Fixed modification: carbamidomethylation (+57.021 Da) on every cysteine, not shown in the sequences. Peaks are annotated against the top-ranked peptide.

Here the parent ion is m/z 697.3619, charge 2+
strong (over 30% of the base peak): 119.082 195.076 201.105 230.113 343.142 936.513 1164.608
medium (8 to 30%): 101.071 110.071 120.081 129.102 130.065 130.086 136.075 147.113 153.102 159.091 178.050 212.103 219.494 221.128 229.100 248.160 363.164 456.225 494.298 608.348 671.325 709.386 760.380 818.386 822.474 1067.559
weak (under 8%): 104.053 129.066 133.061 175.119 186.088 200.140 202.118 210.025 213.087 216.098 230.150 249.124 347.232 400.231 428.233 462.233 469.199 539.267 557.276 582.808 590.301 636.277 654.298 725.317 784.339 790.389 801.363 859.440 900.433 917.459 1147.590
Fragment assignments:
147.113  y1
248.160  y2
347.232  y3
494.298  y4
608.348  y5
709.386  y6
822.474  y7
936.513  y8
1067.559  y9
1164.608  y10
582.808  y10²⁺
230.113  b2
900.433  b8
129.102  y1-H2O
130.086  y1-NH3
230.150  y2-H2O
1147.590  y10-NH3
212.103  b2-H2O
213.087  b2-NH3
202.118  a2
343.142  internal PMN
363.164  internal TNF
456.225  internal PMNL
462.233  internal TNFV
557.276  internal PMNLT
101.071  imm. Q
104.053  imm. M
120.081  imm. F
Proposed sequence: TQPMNLTNFVTK
Conf.: near certain, 99%
Close rivals: none
Molecular formula: C61H100N16O19S
Error: +1.5 ppm
Matched intensity: 45%
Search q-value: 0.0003
Protein match: F-box protein DAS1 (DAS1, P47005)
Protein positions: 476-487
Residues whose order the peaks leave open: T1-Q2

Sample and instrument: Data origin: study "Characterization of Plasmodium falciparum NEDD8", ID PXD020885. The sample analysed here came from Saccharomyces cerevisiae. Enzyme used for proteolysis: trypsin. Measured on Q Exactive HF (HCD).